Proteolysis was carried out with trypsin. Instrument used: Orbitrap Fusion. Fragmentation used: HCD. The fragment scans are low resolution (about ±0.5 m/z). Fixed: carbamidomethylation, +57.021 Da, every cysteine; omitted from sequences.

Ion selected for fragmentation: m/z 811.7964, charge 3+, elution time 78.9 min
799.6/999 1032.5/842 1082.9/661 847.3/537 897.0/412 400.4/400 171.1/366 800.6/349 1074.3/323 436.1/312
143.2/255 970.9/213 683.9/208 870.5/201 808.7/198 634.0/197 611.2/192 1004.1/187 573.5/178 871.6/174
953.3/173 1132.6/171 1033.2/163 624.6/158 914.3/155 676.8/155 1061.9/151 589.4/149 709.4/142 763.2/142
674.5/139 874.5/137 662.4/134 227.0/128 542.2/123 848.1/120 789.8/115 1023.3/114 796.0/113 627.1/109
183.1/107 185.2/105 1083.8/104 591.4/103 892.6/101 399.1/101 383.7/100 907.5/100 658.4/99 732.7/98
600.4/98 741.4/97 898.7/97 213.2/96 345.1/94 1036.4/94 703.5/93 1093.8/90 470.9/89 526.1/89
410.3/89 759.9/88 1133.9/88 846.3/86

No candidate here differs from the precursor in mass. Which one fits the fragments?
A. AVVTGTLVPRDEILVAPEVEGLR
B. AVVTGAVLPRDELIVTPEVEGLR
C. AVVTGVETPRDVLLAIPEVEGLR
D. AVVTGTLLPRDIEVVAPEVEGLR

Candidate A. Matches (b and y ions) = 17 for A, 9 for B, 8 for C and 13 for D.

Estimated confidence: 0.99
Peaks accounted for: a2 (143.2); b2 (171.1); y7²⁺ or a5 (400.4); b5-H2O (410.3); y8²⁺ (436.1); y10²⁺ (542.2); y5 (573.5); b7-H2O (624.6); b13²⁺ (676.8); y7 (799.6); y7 13C (800.6); y15²⁺ (847.3); y8 (870.5); y17²⁺ (953.3); y19²⁺ (1032.5); y20²⁺ or y10 (1082.9); y21²⁺ (1132.6)